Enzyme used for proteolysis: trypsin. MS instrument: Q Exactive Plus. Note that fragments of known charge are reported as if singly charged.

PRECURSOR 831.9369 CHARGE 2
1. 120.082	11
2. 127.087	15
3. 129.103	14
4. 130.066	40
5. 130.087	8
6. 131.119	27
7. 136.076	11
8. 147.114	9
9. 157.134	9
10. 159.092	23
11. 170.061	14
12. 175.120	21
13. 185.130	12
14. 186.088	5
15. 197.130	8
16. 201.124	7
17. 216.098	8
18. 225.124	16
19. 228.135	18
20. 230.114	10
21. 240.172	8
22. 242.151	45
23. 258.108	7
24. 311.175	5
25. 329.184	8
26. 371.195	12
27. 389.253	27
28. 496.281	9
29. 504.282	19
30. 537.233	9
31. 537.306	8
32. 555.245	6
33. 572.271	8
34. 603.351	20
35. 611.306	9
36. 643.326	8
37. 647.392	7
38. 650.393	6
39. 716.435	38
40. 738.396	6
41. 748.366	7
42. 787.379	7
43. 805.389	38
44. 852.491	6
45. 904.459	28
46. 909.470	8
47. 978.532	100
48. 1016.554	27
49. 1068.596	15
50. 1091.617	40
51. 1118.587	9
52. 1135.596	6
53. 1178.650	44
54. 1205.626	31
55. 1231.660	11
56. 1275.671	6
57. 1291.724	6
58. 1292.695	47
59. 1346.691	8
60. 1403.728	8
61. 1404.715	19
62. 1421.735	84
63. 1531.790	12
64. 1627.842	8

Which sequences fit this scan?
* LQENSLFDIVDTIR, high

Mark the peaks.
175.120 -> y1, 389.253 -> y3, 504.282 -> y4, 603.351 -> y5, 716.435 -> y6, 978.532 -> y8, 1091.617 -> y9, 1178.650 -> y10, 1292.695 -> y11, 1421.735 -> y12, 242.151 -> b2, 371.195 -> b3, 572.271 -> b5, 537.306 -> y9-H2O^2+, 1275.671 -> y11-NH3, 1403.728 -> y12-H2O, 1404.715 -> y12-NH3, 1531.790 -> y13-H2O, 225.124 -> b2-NH3, 555.245 -> b5-NH3, 201.124 -> int(SL), 120.082 -> imm F

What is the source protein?
Protease 4 (DM877_13745, A0A4Q2E9X2), residues 92 to 105 (shared; other genes: 7).

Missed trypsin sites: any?
No.

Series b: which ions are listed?
b2, b3 and b5.